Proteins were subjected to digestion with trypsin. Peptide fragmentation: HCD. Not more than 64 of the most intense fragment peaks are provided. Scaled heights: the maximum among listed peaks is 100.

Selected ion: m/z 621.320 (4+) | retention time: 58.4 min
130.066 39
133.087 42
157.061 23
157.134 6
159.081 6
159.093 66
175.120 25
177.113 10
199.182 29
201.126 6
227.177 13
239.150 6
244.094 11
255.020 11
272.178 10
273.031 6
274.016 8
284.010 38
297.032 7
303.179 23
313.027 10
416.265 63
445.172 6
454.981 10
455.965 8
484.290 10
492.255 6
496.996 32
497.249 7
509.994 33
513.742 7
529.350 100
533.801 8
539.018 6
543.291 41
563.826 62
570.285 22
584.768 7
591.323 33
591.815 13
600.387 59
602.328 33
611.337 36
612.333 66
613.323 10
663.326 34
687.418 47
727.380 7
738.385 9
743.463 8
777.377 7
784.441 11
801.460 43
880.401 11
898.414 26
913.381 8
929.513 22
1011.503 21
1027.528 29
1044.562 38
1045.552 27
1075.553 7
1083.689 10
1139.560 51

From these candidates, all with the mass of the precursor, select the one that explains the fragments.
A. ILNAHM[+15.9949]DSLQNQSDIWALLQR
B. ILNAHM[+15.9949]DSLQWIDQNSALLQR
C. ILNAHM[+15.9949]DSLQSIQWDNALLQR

B, that is, ILNAHM[+15.9949]DSLQWIDQNSALLQR. b and y ions matched to peaks: 10 for A, 16 for B and 10 for C.

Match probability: 90%
Explained peaks: 159.09: W immonium, 175.12: y1, 199.18: a2, 201.13: int SL, 227.18: b2, 244.09: int DQ, 303.18: y2, 416.27: y3, 445.17: int DQNS, 497.25: b9-H2O 2+, 529.35: y4, 570.29: b10 2+, 600.39: y5, 663.33: b11 2+, 687.42: y6, 727.38: y12-H2O 2+, 777.38: b13 2+, 784.44: y7-NH3, 801.46: y7, 880.40: b8-H2O, 898.41: b8, 929.51: y8, 1011.50: b9, 1027.53: y9-NH3, 1044.56: y9, 1075.55: b10-CH4SO, 1139.56: b10